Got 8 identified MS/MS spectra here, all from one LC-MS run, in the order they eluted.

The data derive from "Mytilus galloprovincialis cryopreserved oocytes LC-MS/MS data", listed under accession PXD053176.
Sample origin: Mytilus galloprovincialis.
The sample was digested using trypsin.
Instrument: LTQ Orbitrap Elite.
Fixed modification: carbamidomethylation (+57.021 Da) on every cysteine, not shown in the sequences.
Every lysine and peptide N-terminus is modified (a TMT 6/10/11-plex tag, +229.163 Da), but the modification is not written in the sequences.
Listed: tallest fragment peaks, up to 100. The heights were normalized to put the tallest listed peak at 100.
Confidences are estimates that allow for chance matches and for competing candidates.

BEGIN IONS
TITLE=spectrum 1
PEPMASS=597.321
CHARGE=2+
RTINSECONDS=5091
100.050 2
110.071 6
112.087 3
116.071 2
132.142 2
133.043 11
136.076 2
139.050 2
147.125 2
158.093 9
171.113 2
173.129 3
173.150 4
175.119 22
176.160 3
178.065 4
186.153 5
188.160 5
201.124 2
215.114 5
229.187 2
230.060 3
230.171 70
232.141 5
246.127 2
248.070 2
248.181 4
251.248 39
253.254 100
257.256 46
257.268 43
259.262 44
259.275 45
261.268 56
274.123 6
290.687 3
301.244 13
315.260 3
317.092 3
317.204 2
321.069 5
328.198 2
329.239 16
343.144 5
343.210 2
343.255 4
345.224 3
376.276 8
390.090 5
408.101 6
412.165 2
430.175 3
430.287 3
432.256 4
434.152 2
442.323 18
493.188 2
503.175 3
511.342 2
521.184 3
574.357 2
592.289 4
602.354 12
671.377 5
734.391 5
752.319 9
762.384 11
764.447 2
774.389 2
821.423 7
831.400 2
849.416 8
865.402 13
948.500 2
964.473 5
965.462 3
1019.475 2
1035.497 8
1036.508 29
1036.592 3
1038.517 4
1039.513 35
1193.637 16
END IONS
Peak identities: cleaved tag = 230.171, y1 = 175.119, b2 = 442.323, precursor = 1193.637, b1 = 329.239, y7 = 865.402, a1 = 301.244, b3 = 602.354, Imm-C(cam) = 133.043, b4 = 762.384, y6 = 752.319, y1-NH3 = 158.093, b5 = 849.416, a5 = 821.423, a4 = 734.391, y2-NH3 = 215.114, y2 = 232.141, y4 = 432.256, y5 = 592.289, Imm-R-NH3 = 112.087, y3 = 345.224, b5-H2O = 831.400, a3 = 574.357, y3-NH3 = 328.198
Suggested sequence: VICCSIGR
How sure: confident, 99%
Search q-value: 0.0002
Stretches of unproven order: none

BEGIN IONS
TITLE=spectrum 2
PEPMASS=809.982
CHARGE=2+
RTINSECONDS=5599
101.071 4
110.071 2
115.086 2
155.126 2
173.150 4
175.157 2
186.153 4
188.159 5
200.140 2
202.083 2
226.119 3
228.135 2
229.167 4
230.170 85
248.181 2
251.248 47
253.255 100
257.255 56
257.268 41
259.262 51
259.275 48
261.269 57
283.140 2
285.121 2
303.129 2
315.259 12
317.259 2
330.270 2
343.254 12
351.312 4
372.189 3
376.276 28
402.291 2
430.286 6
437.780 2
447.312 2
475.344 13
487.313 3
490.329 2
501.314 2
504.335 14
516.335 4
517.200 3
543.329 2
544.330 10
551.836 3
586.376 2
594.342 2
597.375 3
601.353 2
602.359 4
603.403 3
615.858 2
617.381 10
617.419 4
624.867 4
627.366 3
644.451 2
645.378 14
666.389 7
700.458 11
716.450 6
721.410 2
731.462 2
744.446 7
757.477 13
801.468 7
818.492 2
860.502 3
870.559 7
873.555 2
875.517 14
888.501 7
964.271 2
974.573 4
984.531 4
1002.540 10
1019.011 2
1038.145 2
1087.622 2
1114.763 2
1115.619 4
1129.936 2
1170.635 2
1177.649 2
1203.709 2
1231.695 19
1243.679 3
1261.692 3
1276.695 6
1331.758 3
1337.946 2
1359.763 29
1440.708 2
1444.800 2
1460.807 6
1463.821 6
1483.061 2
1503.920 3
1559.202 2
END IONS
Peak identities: cleaved tag = 230.170, y1 = 376.276, b4 = 645.378, y2 = 504.335, y6 = 875.517, a1 = 315.259, b1 = 343.254, b3 = 544.330, b8 = 1002.540, a4 = 617.381, b5 = 744.446, b7 = 888.501, b6 = 801.468, b2 = 430.286, a5 = 716.450, y3 = 617.419, b8-H2O = 984.531, b9 = 1115.619, a3 = 516.335, Imm-Q = 101.071, y2-NH3 = 487.313, b10 = 1243.679, a7 = 860.502, b4-H2O = 627.366, y4 = 731.462, y5 = 818.492, a2 = 402.291
Suggested sequence: LSNTVGSNIQK
How sure: confident, 99%
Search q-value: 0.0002
Stretches of unproven order: none
Probable co-eluting peptide: GKTQQTEQVVLGPQVK, charge 3, m/z 809.82; its peaks: y2 = 475.344, y3 = 603.403, b2 = 644.451, y4 = 700.458, y5 = 757.477, y6 = 870.559, b4 = 873.555, b8 = 1359.763

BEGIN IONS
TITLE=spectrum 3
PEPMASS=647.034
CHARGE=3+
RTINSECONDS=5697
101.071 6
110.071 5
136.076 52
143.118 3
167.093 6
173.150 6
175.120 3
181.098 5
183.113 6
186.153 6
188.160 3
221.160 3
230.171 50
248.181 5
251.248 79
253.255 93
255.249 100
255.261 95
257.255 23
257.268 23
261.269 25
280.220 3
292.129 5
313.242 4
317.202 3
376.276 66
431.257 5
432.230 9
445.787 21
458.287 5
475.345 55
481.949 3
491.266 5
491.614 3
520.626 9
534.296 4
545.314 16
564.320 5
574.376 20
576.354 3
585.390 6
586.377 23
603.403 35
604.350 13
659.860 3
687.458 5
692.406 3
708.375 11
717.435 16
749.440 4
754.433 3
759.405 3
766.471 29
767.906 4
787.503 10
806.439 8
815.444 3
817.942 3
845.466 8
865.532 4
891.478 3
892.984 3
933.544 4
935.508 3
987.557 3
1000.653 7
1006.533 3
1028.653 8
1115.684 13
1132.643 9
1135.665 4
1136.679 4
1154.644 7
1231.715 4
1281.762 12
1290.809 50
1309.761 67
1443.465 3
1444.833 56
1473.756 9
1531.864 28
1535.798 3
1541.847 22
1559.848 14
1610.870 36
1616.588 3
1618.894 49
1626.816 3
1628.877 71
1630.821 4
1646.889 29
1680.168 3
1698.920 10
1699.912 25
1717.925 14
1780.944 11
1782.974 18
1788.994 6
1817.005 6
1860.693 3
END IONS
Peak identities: Imm-Y = 136.076, cleaved tag = 230.171, b3 = 545.314, b4 = 708.375, y7 = 1132.643, b2 = 432.230, Imm-Q = 101.071, y5 = 933.544, y8 = 1231.715, y3 = 692.406, y1 = 175.120, b1 = 317.202, b6 = 935.508, b7 = 1006.533, y10++ = 754.433, y6-NH3 = 987.557
Suggested sequence: SDLYVQAQIKCR
How sure: fairly confident, 90%
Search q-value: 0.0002
Stretches of unproven order: Q8-I9, K10-C11

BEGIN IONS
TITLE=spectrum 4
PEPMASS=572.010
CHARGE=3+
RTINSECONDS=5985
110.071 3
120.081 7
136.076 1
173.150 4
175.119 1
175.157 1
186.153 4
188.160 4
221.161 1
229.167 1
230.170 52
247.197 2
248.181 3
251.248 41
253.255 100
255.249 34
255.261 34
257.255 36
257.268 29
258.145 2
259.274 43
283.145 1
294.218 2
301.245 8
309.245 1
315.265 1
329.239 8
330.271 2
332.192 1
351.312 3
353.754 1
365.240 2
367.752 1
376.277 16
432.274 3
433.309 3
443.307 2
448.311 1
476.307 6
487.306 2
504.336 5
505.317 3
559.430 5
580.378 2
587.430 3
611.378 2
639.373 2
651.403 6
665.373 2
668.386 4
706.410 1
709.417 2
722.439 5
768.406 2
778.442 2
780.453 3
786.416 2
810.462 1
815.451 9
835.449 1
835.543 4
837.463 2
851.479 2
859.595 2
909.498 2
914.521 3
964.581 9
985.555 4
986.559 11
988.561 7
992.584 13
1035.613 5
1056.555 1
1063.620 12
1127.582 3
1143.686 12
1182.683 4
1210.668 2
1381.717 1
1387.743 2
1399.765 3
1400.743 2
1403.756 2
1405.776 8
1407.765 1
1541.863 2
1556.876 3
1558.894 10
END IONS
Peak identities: cleaved tag = 230.170, y1 = 376.277, b4 = 992.584, b5 = 1063.620, a4 = 964.581, Imm-F = 120.081, y3 = 651.403, y2 = 504.336, a1 = 559.430, y4 = 722.439, a3 = 835.543, y7 = 1127.582, b3++ = 432.274, b1 = 587.430, y2-NH3 = 487.306, b1++ = 294.218, y5 = 851.479, b2++ = 367.752
Suggested sequence: KFEEAFQK
How sure: fairly confident, 90%
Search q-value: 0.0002
Stretches of unproven order: none

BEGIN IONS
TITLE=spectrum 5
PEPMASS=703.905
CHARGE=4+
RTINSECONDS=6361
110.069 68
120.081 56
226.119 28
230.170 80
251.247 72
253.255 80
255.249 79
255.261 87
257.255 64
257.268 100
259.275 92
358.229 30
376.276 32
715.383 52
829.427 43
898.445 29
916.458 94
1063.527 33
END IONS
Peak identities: b6 = 916.458, cleaved tag = 230.170, Imm-H = 110.069, Imm-F = 120.081, b4 = 715.383, b5 = 829.427, b7 = 1063.527, y1 = 376.276, b1 = 358.229, b6-H2O = 898.445
Suggested sequence: QLEDNSFPQTHNIVGAVKK
How sure: fairly confident, 90%
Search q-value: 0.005
Stretches of unproven order: L2-D4, P8-K18

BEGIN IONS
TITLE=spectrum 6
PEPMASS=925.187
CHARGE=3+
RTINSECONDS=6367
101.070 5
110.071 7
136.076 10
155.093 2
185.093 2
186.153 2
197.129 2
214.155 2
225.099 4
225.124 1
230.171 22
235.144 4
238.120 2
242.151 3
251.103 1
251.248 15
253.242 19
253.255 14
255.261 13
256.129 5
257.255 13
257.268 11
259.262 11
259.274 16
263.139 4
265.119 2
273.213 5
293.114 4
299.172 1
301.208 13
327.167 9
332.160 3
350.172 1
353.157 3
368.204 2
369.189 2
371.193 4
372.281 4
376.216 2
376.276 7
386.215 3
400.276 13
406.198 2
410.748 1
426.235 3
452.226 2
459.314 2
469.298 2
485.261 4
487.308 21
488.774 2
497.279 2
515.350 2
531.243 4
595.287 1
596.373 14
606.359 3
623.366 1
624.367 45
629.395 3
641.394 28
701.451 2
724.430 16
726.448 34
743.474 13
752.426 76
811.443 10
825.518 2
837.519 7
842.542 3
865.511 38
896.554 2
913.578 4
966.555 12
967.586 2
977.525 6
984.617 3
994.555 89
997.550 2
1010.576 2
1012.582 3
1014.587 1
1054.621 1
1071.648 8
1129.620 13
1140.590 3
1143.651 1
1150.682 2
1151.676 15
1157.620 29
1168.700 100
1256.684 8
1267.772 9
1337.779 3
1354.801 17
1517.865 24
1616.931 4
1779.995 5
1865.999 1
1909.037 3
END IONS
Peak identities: y9 = 1168.700, b7 = 994.555, b5 = 752.426, b4 = 624.367, b6 = 865.511, y4-NH3 = 726.448, b8 = 1157.620, y12 = 1517.865, cleaved tag = 230.171, b3 = 487.308, y11 = 1354.801, a5 = 724.430, y9-NH3 = 1151.676, a4 = 596.373, y4 = 743.474, a8 = 1129.620, b2 = 400.276, b1 = 301.208, a7 = 966.555, Imm-Y = 136.076, int. PSAA = 327.167, y10 = 1267.772, y8 = 1071.648, b9 = 1256.684, a6 = 837.519, y1 = 376.276, Imm-H = 110.071, b7-NH3 = 977.525, y14 = 1779.995, int. PSA = 256.129, a1 = 273.213, Imm-Q = 101.070, int. SH = 225.099, a2 = 372.281, y13 = 1616.931, y6 = 913.578, int. EY = 293.114, int. YV-CO = 235.144, int. YV = 263.139, int. QLE = 371.193, int. SHQ = 353.157, y15 = 1909.037, b4-H2O = 606.359, y5 = 842.542, int. PSAAV = 426.235, b8-NH3 = 1140.590, int. QL = 242.151, y7 = 984.617, y11-NH3 = 1337.779, int. VYS-H2O = 332.160, y3-NH3 = 629.395, a3 = 459.314, y7-NH3 = 967.586, y9-H2O = 1150.682, int. EY-CO = 265.119, int. PS = 185.093, y2-NH3 = 515.350, y5-NH3 = 825.518, int. PSA-H2O = 238.120, int. QL-CO = 214.155, int. LEY = 406.198, b5-NH3++ = 368.204, int. VP = 197.129, b7-H2O++ = 488.774, b3-H2O = 469.298, int. VSHQ = 452.226, y6-NH3 = 896.554, int. VYS = 350.172, int. YS = 251.103, y8-NH3 = 1054.621
Suggested sequence: AVSHQLEYVYSVPSAAVPNRK
How sure: confident, 99%
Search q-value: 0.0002
Stretches of unproven order: P18-R20

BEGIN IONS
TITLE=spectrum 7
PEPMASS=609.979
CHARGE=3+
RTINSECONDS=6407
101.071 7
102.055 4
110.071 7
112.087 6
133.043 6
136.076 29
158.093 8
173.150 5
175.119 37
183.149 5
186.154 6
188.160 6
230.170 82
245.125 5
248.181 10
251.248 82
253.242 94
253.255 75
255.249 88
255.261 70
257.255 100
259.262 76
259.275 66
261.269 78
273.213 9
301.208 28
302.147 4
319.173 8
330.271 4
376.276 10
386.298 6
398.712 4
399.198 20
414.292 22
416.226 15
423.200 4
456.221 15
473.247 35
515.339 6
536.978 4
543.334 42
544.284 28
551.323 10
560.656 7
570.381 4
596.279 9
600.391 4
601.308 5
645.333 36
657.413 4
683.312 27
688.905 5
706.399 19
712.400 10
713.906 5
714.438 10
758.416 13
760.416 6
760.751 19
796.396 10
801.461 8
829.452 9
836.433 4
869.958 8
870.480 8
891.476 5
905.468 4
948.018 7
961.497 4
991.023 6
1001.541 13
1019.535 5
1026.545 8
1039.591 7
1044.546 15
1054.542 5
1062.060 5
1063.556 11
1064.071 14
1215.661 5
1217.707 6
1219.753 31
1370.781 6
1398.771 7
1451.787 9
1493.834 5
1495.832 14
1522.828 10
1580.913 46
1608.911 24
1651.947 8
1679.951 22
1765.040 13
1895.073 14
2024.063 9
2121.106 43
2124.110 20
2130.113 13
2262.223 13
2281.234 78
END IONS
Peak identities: cleaved tag = 230.170, y1 = 175.119, Imm-Y = 136.076, y7 = 683.312, b6 = 714.438, y8 = 796.396, y6 = 596.279, y1-NH3 = 158.093, y3 = 319.173, b7 = 801.461, Imm-C(cam) = 133.043, Imm-R-NH3 = 112.087, y2-NH3 = 245.125, b4 = 600.391, b5 = 657.413, b8 = 961.497, y3-NH3 = 302.147
Suggested sequence: ISIGGGSCAISGGYGSR
How sure: fairly confident, 90%
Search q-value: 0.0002
Stretches of unproven order: I1-G4, G12-Y14, G15-S16

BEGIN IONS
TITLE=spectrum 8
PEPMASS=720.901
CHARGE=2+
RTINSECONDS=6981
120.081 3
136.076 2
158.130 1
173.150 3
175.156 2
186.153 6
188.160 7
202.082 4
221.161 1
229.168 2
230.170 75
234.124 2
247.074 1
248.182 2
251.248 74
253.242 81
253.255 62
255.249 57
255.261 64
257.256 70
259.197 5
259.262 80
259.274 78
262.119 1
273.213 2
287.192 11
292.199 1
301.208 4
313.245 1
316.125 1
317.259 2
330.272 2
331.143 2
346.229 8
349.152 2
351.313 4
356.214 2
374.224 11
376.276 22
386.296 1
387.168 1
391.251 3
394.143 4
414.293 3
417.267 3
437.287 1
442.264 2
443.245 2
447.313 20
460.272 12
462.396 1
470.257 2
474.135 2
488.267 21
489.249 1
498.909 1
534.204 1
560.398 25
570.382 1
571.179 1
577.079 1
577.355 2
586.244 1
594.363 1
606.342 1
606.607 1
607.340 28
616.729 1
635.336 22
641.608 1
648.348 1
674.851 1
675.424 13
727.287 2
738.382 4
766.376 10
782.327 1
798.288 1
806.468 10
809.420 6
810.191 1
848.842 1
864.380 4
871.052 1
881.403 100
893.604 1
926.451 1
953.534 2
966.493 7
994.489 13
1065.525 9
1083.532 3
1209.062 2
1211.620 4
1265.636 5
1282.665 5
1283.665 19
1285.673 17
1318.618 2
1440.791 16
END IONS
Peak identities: b6 = 881.403, cleaved tag = 230.170, a4 = 607.340, y3 = 560.398, b4 = 635.336, y1 = 376.276, b3 = 488.267, y2 = 447.313, precursor = 1440.791, y4 = 675.424, b7 = 994.489, a3 = 460.272, b1 = 287.192, b2 = 374.224, y5 = 806.468, b5 = 766.376, b8 = 1065.525, a2 = 346.229, a7 = 966.493, a1 = 259.197, a5 = 738.382, int. FMD = 394.143, b6-NH3 = 864.380, Imm-F = 120.081, b3-H2O = 470.257, int. SNF = 349.152, y6 = 953.534, b2-H2O = 356.214, int. SNF-H2O = 331.143
Suggested sequence: GSNFMDIAK
How sure: confident, 99%
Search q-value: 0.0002
Stretches of unproven order: none